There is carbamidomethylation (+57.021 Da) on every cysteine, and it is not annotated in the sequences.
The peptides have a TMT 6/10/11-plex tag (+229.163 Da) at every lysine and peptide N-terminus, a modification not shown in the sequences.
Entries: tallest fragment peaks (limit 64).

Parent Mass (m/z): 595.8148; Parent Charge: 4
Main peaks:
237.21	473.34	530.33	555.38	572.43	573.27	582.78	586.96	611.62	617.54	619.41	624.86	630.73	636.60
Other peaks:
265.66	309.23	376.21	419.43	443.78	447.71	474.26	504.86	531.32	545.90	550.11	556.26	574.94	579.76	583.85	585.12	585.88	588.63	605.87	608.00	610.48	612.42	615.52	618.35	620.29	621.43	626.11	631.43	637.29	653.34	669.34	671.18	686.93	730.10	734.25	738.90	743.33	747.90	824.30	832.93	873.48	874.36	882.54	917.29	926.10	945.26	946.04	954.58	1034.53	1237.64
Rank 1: DGPP[+15.9949]GPAGNTGAP[+15.9949]GSP[+15.9949]GVSGPK [65%]
Ion assignments:
mz,ion
237.21,y2++
265.66,y3++
309.23,y4++
376.21,y1
443.78,y7++
473.34,y2
474.26,y2 iso1
504.86,b9++
530.33,y3
531.32,y3 iso1
555.38,b10++
572.43,y10++
574.94,b11-H2O++
608.00,y11++
610.48,b12-H2O++
617.54,y4
618.35,y4 iso1
619.41,b12++
636.60,y12++
669.34,b5
686.93,y13++
738.90,b15-H2O++
747.90,b15++
832.93,b17++
873.48,b18-H2O++
882.54,b18++
926.10,b19++
954.58,b20++
1237.64,b12

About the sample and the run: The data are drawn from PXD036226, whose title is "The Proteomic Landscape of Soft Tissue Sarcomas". The sample under study is from Homo sapiens. Proteomic profiling of formalin-fixed paraffin-embedded tumour specimens from 321 soft tissue sarcoma patients across 11 histological subtypes, to find molecular subgroups and prognostic signatures. Samples were multiplexed with TMT 11-plex alongside a pooled reference channel and fractionated, so each run holds a mix of patients. Conditions of this sample: material: formalin-fixed paraffin-embedded tumour tissue; clinical group: soft tissue sarcoma; mixed: 10 sarcoma patient samples plus pooled reference; fraction: high-pH fraction 05. Peptides were produced with trypsin as the protease. Instrument: Orbitrap Fusion Lumos; fragmentation: CID. The fragment scans are low resolution (about ±0.5 m/z).